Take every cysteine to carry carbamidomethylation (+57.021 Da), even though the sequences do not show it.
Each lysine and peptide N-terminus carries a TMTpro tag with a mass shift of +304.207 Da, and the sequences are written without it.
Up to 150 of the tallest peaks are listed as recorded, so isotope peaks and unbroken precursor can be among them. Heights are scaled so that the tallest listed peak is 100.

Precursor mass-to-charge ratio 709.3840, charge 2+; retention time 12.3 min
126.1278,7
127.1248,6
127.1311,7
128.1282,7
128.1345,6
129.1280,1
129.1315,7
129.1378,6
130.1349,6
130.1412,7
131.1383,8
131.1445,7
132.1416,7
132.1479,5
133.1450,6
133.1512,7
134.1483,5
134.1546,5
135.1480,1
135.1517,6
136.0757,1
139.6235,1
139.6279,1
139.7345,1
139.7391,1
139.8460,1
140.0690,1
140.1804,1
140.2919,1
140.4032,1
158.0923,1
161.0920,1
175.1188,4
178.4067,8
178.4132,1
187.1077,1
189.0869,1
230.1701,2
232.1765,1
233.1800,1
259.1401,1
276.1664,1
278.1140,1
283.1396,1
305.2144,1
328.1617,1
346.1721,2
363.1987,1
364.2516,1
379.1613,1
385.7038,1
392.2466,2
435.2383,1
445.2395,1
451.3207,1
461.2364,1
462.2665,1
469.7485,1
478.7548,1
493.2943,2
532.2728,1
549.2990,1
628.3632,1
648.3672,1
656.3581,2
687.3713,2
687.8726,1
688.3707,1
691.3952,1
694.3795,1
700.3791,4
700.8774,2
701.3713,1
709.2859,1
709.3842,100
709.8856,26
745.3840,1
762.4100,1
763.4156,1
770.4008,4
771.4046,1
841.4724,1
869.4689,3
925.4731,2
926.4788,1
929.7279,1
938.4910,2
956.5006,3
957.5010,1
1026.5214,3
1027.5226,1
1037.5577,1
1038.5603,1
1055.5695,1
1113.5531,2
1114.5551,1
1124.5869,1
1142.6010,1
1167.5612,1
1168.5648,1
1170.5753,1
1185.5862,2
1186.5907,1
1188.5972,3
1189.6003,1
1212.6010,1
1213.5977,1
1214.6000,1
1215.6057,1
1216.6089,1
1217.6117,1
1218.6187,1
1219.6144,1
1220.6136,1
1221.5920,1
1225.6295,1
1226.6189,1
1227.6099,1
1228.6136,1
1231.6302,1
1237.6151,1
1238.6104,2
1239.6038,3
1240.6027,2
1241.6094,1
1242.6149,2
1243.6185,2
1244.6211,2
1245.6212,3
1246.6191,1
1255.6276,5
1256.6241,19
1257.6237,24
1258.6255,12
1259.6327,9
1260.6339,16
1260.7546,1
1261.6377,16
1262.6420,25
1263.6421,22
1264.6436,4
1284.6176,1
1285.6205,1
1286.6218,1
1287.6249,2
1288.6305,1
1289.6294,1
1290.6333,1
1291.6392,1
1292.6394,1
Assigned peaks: 175.1188: y1 +R; 276.1664: y2 +T; 363.1987: y3 +S; 462.2665: y4 +V; 549.2990: y5 +S; 648.3672: y6 +V; 762.4100: y7 +N; 925.4731: y8 +Y; 1026.5214: y9 +T; 392.2466: b1 +S; 493.2943: b2 +T; 656.3581: b3 +Y; 770.4008: b4 +N; 869.4689: b5 +V; 956.5006: b6 +S; 1055.5695: b7 +V; 1142.6010: b8 +S; 158.0923: y1-NH3; 259.1401: y2-NH3; 346.1721: y3-NH3; 445.2395: y4-NH3; 532.2728: y5-NH3; 745.3840: y7-NH3; 938.4910: b6-H2O; 1037.5577: b7-H2O; 1124.5869: b8-H2O; 1225.6295: b9-H2O; 1226.6189: b9-NH3; 364.2516: a1; 628.3632: a3; 841.4724: a5; 700.3791: p-H2O++; 709.3842: p++; 379.1613: internal-TYN; 136.0757: imm Y; 305.2144: cleaved tag; 126.1278: tag reporter; 127.1248: tag reporter; 127.1311: tag reporter; 128.1282: tag reporter; 128.1345: tag reporter; 129.1280: tag reporter; 129.1315: tag reporter; 129.1378: tag reporter; 130.1349: tag reporter; 130.1412: tag reporter; 131.1383: tag reporter; 131.1445: tag reporter; 132.1416: tag reporter; 132.1479: tag reporter; 133.1450: tag reporter; 133.1512: tag reporter; 134.1483: tag reporter; 134.1546: tag reporter; 135.1480: tag reporter; 135.1517: tag reporter; 700.8774: p-H2O++ isotope; 709.8856: p++ isotope; 763.4156: y7 isotope; 771.4046: b4 isotope; 926.4788: y8 isotope; 957.5010: b6 isotope; 1027.5226: y9 isotope; 1038.5603: b7-H2O isotope
Leading candidate: STYNVSVSTR (high)
Error: +0.1 ppm; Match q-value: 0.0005; Protein: Poly(A) polymerase alpha (PAPOLA, P51003); Taxon: Homo sapiens

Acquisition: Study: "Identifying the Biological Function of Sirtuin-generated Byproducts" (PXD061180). The sample comes from Homo sapiens. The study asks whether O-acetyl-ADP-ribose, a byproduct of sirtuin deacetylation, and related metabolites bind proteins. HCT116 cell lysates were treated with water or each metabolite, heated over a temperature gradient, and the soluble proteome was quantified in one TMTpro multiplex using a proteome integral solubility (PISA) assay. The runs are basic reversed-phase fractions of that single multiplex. Sample conditions: strain: HCT116; material: cell lysate; extract: soluble fraction after 48-58 °C heat gradient; multiplexed treatments: water control, O-acetyl-ADP-ribose, ADP-ribose, nicotinamide, NAD, AMP (1 mM each). Digestion protease: trypsin. Setup: Orbitrap Fusion Lumos, HCD.